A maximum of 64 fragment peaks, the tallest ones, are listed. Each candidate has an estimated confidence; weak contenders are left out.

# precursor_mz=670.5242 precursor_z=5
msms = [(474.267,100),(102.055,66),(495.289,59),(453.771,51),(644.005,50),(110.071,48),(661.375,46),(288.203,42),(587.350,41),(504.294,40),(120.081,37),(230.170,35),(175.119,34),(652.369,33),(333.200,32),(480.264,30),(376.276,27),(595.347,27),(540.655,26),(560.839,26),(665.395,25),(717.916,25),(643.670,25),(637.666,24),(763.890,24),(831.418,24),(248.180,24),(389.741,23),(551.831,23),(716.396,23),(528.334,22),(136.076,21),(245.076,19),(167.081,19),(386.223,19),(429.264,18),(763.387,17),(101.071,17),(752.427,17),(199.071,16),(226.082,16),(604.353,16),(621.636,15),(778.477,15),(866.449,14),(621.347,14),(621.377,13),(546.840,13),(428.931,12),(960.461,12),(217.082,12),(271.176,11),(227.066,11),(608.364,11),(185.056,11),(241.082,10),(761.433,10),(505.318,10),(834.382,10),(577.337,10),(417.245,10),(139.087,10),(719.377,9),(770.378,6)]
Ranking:
- (+229.16)-AVQHLQTISNLSENQAS(+79.97)EEEDELGELR (0.75)
- (+229.16)-AVQHLQTISNLS(+79.97)ENQASEEEDELGELR (0.20)
Organism: Mus musculus; Precursor neutral mass: 3347.585 Da
Matched peaks for the leading candidate: {"y1": 175.119, "y2": 288.203, "y3": 417.245, "y4": 474.267, "y5": 587.350, "y6": 716.396, "y7": 831.418, "y8": 960.461, "b3": 528.334, "b4": 665.395, "b4²⁺": 333.200, "b5": 778.477, "b5²⁺": 389.741, "b6²⁺": 453.771, "b7²⁺": 504.294, "b8²⁺": 560.839, "b9²⁺": 604.353, "b10²⁺": 661.375, "b11²⁺": 717.916, "b12²⁺": 761.433, "y2-NH3": 271.176, "b7-H2O²⁺": 495.289, "b8-H2O²⁺": 551.831, "b9-H2O²⁺": 595.347, "b10-H2O²⁺": 652.369, "b12-H2O²⁺": 752.427, "int SE-H2O": 199.071, "int SE": 217.082, "int ED-H2O": 227.066, "int ED": 245.076, "immonium Q": 101.071, "immonium E": 102.055, "immonium H": 110.071, "whole tag": 230.170}

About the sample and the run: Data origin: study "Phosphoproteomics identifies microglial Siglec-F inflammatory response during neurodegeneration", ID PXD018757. The sample comes from Mus musculus. Experimental condition: method: TMT labelled, phosphopeptide enrichment, LC-MS/MS. Digestion enzyme: trypsin. Fragmented by HCD.